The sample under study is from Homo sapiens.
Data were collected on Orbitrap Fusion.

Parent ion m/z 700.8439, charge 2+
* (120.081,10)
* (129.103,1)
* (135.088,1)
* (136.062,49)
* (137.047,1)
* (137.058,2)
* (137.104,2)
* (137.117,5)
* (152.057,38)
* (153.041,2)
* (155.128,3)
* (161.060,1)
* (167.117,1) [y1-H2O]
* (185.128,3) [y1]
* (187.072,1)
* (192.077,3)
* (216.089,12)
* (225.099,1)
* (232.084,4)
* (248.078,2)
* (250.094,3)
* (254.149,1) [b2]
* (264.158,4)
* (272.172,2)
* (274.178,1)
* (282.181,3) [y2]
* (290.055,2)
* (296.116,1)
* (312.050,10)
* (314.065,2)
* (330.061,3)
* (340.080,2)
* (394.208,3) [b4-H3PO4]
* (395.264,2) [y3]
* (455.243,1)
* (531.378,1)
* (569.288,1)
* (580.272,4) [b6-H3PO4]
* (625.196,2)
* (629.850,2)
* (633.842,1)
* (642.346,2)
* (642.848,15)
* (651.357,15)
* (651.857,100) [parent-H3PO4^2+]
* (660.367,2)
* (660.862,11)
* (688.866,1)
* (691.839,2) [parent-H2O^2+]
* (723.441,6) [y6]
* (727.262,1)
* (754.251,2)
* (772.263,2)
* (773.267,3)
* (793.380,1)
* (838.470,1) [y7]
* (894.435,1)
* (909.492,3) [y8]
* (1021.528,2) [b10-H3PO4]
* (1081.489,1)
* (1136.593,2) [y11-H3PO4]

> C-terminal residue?
R, arginine.

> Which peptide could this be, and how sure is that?
R[+10.0083]SAS[+79.9663]ADNLTLPR[+10.0083]
P(correct): 0.85
Other candidates: R[+10.0083]S[+79.9663]ASADNLTLPR[+10.0083] (0.10)
The peaks do not settle the modification site.

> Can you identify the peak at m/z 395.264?
The ion at m/z 395.264 is y3, corresponding to the last 3 residues (LPR), charge 1+.